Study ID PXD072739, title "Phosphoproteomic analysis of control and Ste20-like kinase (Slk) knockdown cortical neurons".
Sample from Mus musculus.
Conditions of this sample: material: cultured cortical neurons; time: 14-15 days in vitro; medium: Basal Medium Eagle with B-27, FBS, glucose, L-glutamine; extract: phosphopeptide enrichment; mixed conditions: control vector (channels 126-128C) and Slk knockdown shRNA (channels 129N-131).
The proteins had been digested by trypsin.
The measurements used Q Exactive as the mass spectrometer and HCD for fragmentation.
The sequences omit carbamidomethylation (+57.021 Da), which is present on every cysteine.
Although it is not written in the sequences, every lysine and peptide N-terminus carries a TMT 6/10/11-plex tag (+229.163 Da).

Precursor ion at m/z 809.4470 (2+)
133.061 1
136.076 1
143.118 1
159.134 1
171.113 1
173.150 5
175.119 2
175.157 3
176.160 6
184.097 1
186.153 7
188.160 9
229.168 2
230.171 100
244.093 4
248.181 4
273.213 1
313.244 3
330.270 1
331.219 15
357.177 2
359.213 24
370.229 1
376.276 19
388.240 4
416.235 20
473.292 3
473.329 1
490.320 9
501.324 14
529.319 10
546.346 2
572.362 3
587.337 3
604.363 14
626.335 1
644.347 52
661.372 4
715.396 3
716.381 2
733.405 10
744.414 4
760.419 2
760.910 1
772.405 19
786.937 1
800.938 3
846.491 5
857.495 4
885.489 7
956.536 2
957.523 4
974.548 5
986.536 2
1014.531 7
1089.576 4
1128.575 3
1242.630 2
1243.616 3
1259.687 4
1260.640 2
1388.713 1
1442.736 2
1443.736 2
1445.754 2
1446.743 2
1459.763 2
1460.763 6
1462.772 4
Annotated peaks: {"143.118": "internal GI-CO", "171.113": "internal GI", "230.171": "cleaved tag", "244.093": "internal DQ", "331.219": "a1", "357.177": "internal IDQ", "359.213": "b1", "376.276": "y1", "388.240": "a2", "416.235": "b2", "473.292": "y2-NH3", "490.320": "y2", "501.324": "a3", "529.319": "b3", "587.337": "y3-NH3", "604.363": "y3", "626.335": "b4-H2O", "644.347": "b4", "715.396": "y4-H2O", "716.381": "y4-NH3", "733.405": "y4", "744.414": "a5", "772.405": "b5", "800.938": "parent-NH3(2+)", "846.491": "y5", "857.495": "a6", "885.489": "b6", "956.536": "y6-H2O", "957.523": "y6-NH3", "974.548": "y6", "986.536": "a7", "1014.531": "b7", "1089.576": "y7", "1128.575": "b8", "1259.687": "y9"}
Rank 1: EGIDQLENNK
Confidence: 99%
Mods: only the fixed ones | Elemental formula: C63[13C]8H118N16[15N]2O24 | Calculated mass: 1616.8775 Da | Matched intensity: 81% | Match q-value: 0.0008 | Protein: FH1/FH2 domain-containing protein 3 (Fhod3, Q76LL6) | Taxon: Mus musculus | Residues whose order the peaks leave open: none